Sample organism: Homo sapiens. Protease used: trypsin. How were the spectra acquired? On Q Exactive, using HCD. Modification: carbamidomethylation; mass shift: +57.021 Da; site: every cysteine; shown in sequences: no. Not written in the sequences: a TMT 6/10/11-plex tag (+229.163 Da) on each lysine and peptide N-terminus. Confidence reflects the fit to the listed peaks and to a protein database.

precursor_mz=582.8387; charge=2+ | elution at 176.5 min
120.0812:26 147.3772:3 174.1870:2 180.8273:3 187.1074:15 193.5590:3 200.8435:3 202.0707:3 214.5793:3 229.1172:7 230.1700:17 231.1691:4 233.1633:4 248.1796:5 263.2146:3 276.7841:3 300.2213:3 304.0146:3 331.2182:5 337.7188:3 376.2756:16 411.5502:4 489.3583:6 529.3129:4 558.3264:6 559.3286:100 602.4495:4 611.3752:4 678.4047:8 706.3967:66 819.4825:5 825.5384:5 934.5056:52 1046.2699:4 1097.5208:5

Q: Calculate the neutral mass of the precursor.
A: Mass (neutral) 1163.663 Da, computed as (m/z − 1.00728) × 2.

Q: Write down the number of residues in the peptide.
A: A total of 8 residues.

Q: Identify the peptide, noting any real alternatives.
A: TLDFIDVL (95%)

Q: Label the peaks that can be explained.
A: 120.0812 (F immonium); 229.1172 (internal LD); 230.1700 (cleaved tag); 231.1691 (y2); 331.2182 (b1); 559.3286 (b3); 678.4047 (a4); 706.3967 (b4); 819.4825 (b5); 934.5056 (b6)

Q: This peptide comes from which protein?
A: Cytochrome P450 4F2 (CYP4F2, P78329), residues 295 to 302 (other genes whose proteins hold it: 5).